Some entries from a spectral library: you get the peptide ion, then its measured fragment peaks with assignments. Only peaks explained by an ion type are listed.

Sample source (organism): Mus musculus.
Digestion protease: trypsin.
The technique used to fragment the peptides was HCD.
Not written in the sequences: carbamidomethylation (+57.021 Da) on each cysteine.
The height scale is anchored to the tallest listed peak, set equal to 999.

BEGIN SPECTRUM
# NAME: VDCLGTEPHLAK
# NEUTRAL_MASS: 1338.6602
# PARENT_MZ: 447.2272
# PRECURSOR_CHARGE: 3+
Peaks
m/z 102.055 I 189 imm(E) | m/z 110.072 I 204 imm(H) | m/z 129.102 I 247 y1-H2O | m/z 130.086 I 137 y1-NH3 | m/z 133.043 I 541 imm(C(cam))
m/z 141.066 I 212 internal GT-H2O | m/z 147.113 I 259 y1 | m/z 159.077 I 244 internal GT | m/z 187.108 I 472 a2 | m/z 215.103 I 378 b2
m/z 218.150 I 216 y2 | m/z 235.119 I 406 internal PH | m/z 246.127 I 924 internal CL-CO | m/z 248.070 I 160 internal DC-CO | m/z 251.150 I 119 internal HL
m/z 274.122 I 148 internal CL | m/z 276.065 I 602 internal DC | m/z 283.176 I 167 y5 2+ | m/z 331.234 I 220 y3 | m/z 348.203 I 130 internal PHL
m/z 375.133 I 209 b3 | m/z 419.240 I 123 internal PHLA | m/z 426.732 I 119 y8 2+ | m/z 468.293 I 184 y4 | m/z 565.346 I 999 y5
m/z 676.378 I 116 y6-H2O | m/z 694.389 I 126 y6 | m/z 834.446 I 124 y8-H2O | m/z 852.457 I 796 y8 | m/z 965.541 I 208 y9
END SPECTRUM
Assignment confidence: 0.99